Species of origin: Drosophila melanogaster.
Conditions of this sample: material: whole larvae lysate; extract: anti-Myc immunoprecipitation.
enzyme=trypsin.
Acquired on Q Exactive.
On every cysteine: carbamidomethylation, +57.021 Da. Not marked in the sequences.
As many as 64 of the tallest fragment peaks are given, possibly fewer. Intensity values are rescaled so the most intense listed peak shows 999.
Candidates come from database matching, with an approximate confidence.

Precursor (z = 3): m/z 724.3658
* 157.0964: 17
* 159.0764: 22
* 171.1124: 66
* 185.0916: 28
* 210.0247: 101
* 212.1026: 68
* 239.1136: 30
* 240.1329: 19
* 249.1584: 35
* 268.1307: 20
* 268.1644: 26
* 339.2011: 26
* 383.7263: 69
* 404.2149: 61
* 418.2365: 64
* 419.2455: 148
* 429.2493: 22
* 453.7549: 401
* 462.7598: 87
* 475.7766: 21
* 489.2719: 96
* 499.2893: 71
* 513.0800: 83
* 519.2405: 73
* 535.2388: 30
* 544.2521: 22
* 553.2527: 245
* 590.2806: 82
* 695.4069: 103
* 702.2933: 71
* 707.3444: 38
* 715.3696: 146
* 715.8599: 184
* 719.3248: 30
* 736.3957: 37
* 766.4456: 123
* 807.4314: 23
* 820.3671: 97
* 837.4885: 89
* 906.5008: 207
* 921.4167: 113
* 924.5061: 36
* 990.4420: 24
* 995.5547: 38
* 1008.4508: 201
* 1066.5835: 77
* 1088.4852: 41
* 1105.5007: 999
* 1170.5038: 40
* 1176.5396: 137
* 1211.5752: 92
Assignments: 404.21 (y3); 519.24 (y4); 590.28 (y5); 719.32 (y6); 820.37 (y7); 921.42 (y8); 1008.45 (y9); 1105.50 (y10); 553.25 (y10++); 1176.54 (y11); 171.11 (b2); 499.29 (b5); 695.41 (b7); 766.45 (b8); 383.73 (b8++); 837.49 (b9); 419.25 (b9++); 924.51 (b10); 462.76 (b10++); 995.55 (b11); 1066.58 (b12); 702.29 (y6-NH3); 990.44 (y9-H2O); 1088.49 (y10-NH3); 544.25 (y10-H2O++); 339.20 (b7-H2O++); 906.50 (b10-H2O); 453.75 (b10-H2O++); 489.27 (b11-H2O++); 157.10 (internal PS-CO); 159.08 (internal AS); 185.09 (internal PS); 240.13 (internal AAP); 268.16 (internal APV)
Best candidate: VAEKAPVAASAAPSTTEADQEK, probability 0.99
Theoretical neutral mass: 2170.0754 Da
Backbone bonds with an ion: 15 of 21
Order not fixed by the main ion series: V1-A2, E3-A5, P6-V7, Q20-K22